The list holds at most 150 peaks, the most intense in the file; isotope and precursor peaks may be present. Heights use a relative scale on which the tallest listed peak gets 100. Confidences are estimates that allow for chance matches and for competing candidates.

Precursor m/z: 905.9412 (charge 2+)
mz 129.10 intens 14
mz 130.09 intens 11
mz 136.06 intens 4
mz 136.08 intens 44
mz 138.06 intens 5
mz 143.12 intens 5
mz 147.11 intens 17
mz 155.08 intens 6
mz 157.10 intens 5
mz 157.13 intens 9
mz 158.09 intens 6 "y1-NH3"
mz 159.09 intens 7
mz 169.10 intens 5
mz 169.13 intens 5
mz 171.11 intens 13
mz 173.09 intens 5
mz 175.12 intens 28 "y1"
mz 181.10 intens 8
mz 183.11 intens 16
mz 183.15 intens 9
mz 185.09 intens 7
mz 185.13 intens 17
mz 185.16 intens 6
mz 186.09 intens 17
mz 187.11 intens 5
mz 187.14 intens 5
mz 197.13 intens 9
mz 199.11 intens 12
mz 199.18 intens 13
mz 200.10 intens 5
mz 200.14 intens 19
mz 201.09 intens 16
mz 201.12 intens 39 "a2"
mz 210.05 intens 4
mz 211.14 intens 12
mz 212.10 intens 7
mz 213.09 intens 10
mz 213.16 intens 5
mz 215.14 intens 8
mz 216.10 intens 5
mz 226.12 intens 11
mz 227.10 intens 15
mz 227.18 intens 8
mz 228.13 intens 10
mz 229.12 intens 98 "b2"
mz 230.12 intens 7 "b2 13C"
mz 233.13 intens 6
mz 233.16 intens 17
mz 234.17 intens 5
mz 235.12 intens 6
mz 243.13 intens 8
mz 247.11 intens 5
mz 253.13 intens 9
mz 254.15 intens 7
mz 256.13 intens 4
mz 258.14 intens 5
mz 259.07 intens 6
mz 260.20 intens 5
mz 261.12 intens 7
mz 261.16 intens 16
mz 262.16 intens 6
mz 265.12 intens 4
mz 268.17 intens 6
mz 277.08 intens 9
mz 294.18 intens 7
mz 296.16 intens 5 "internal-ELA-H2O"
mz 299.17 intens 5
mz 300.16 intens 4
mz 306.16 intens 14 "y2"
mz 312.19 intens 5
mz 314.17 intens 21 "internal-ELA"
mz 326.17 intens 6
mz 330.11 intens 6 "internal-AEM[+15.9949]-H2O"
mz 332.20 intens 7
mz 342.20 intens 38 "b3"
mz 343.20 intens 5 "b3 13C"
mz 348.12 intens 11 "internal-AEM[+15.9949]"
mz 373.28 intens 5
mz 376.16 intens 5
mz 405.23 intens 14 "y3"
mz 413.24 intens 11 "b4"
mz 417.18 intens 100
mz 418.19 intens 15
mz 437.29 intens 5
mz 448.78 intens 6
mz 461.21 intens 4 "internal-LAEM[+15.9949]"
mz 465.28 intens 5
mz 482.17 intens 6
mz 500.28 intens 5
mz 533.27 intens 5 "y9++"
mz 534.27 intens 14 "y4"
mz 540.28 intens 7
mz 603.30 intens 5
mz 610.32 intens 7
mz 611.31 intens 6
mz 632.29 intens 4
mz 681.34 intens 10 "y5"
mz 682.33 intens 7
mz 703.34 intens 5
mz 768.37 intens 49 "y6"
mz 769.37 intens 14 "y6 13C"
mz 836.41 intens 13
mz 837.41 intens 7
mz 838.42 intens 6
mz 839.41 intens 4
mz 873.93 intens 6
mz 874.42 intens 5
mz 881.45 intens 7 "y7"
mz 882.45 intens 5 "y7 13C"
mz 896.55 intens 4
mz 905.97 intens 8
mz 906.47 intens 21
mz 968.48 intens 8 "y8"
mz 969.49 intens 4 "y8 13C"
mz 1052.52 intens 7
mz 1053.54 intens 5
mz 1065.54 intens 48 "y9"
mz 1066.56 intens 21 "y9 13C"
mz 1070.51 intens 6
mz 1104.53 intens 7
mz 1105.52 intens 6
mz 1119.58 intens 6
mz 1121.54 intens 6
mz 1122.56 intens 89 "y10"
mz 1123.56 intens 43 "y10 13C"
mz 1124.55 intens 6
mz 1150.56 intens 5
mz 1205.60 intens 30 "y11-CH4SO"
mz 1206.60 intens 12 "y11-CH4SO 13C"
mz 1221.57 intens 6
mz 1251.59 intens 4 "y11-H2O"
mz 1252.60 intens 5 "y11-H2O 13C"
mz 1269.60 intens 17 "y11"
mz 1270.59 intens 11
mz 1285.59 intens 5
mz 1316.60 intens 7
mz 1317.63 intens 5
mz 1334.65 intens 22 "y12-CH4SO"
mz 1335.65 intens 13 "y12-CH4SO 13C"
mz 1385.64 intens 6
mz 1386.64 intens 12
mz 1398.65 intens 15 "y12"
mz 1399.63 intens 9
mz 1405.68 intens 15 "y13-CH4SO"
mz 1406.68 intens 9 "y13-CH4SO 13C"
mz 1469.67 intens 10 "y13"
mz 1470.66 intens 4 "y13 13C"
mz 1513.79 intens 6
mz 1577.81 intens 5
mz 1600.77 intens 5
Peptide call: VELAEM[+15.9949]GPSISFEVMR, very strong
Molecular formula: C78H127N19O26S2
Mass error: +2.1 ppm
Bonds covered: 14 of 15
Protein: Ribosome production factor 2 homolog (Y54E10A.10, Q9N3F0)
Position in protein: 210-225
Species: Caenorhabditis elegans
Neutral mass: 1809.868 Da
Order not shown by the fragments: V1-E2

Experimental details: Species in the dataset: Caenorhabditis elegans and Homo sapiens. Proteins were digested with trypsin. The instrument in this experiment was Q Exactive HF; ions were fragmented by HCD.